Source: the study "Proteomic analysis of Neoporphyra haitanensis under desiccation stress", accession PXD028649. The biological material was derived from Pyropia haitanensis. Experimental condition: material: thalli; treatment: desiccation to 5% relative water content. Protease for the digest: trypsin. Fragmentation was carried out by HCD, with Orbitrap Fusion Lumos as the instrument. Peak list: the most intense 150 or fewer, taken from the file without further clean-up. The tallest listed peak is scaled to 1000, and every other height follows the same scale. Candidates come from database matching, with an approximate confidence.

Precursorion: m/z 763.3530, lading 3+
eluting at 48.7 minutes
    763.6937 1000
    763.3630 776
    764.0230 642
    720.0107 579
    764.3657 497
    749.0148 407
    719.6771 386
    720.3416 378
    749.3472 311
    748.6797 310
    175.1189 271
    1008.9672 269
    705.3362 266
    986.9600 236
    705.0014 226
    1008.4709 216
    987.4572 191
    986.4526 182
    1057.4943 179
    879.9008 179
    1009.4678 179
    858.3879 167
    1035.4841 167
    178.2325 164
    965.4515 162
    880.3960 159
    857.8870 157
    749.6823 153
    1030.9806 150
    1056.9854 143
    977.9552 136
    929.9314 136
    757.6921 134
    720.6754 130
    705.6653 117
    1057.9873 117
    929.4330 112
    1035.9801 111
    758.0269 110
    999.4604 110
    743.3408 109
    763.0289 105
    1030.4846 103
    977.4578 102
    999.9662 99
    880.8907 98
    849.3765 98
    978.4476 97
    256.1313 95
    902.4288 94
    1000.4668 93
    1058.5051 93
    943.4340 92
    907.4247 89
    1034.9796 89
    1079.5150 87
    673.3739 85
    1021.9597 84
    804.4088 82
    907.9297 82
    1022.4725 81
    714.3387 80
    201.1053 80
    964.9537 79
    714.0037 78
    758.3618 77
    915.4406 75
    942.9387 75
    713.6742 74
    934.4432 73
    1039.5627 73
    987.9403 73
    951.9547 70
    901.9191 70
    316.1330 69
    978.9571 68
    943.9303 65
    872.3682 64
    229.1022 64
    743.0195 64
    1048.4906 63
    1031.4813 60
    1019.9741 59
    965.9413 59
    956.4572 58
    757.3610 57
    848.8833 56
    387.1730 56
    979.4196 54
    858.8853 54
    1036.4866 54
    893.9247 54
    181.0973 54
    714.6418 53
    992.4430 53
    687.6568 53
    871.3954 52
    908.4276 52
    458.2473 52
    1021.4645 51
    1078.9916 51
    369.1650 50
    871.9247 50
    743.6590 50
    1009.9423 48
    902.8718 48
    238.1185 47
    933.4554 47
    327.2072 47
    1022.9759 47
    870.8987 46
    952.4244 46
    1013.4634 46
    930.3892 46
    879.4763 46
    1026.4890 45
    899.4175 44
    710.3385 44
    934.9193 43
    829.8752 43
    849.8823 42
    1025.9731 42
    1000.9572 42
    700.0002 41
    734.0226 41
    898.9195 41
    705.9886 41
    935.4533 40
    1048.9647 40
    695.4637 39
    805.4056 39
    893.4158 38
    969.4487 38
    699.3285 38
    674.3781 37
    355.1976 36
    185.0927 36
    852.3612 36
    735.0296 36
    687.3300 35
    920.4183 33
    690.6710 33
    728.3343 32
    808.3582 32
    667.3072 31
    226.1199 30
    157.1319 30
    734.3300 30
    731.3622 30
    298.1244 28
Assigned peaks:
m/z 175.1189: y1
m/z 673.3739: y6
m/z 804.4088: y7
m/z 901.9191: y16 2+
m/z 1030.4846: y19 2+
m/z 1078.9916: y20 2+
m/z 719.6771: y20 3+
m/z 229.1022: b2
m/z 316.1330: b3
m/z 387.1730: b4
m/z 893.4158: y16-NH3 2+
m/z 942.9387: y17-NH3 2+
m/z 977.9552: y18-H2O 2+
m/z 1021.4645: y19-H2O 2+
m/z 1021.9597: y19-NH3 2+
m/z 298.1244: b3-H2O
m/z 369.1650: b4-H2O
m/z 201.1053: a2
m/z 757.3610: precursor-H2O 3+
m/z 757.6921: precursor-NH3 3+
m/z 674.3781: y6 13C
m/z 720.0107: y20 3+ 13C
m/z 720.3416: y20 3+ 13C2
m/z 720.6754: y20 3+ 13C3
m/z 758.0269: precursor-NH3 3+ 13C
m/z 758.3618: precursor-NH3 3+ 13C2
m/z 805.4056: y7 13C
m/z 893.9247: y16-NH3 2+ 13C
m/z 902.4288: y16 2+ 13C
m/z 943.4340: y17-NH3 2+ 13C
m/z 943.9303: y17-NH3 2+ 13C2
m/z 1030.9806: y19 2+ 13C
m/z 1031.4813: y19 2+ 13C2
Top hit: MPSAVGYQPTLATEMGALQER + a calcium ion in place of two protons (+37.947 Da) (site open), probability 40%
Observed mass: 2287.037 Da